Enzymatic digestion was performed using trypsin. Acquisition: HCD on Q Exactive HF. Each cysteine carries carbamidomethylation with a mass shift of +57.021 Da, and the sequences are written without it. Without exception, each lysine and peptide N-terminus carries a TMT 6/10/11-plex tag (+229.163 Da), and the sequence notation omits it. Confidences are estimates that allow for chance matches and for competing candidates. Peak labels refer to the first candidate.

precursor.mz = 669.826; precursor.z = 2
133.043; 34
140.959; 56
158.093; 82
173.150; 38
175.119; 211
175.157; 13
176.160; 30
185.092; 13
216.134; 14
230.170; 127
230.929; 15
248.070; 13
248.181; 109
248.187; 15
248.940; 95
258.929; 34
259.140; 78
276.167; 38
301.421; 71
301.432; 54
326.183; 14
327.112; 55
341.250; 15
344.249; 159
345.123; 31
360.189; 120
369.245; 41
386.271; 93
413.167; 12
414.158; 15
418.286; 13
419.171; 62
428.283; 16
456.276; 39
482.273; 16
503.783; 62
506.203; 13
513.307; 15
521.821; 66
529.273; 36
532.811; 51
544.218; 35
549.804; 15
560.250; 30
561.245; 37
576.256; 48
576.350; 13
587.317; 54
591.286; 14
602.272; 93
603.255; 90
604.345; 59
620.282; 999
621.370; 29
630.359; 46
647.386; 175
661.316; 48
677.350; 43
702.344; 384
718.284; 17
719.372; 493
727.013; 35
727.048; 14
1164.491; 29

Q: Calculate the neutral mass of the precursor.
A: M = (m/z − 1.00728) × 2 = 1337.637 Da.

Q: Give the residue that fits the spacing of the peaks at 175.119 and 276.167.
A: Here the gap is 101.048, a match for threonine (T) with its residue mass of 101.048.

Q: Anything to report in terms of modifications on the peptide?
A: No, there is none to report.

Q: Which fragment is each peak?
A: 620.282 y5 | 719.372 b4 | 702.344 b4-NH3 | 175.119 y1 | 230.170 whole tag | 360.189 b4++ | 602.272 y5-H2O | 386.271 b1 | 603.255 y5-NH3 | 158.093 y1-NH3 | 259.140 y2-NH3 | 419.171 y3-NH3 | 604.345 b3 | 327.112 internal PSC-H2O | 587.317 b3-NH3 | 661.316 precursor-NH3++ | 456.276 b2-NH3 | 276.167 y2 | 133.043 C(cam) immonium | 345.123 internal PSC | 718.284 y6-NH3 | 185.092 internal PS | 248.070 internal SC | 576.350 a3 | 506.203 y4-NH3

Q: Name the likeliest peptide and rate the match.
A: RSMDPSCTR
Est. probability: 98%
Alternatives: none close

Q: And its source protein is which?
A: Myeloid-associated differentiation marker (Myadm, O35682), residues 267 to 275.

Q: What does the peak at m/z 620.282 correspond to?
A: The peak at m/z 620.282 is assigned to y5, which represents the last 5 residues (PSCTR), charge 1+.

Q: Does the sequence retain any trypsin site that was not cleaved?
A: Yes, 1; the enzyme did not cut after R1.

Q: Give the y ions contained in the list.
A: y1, y2 and y5.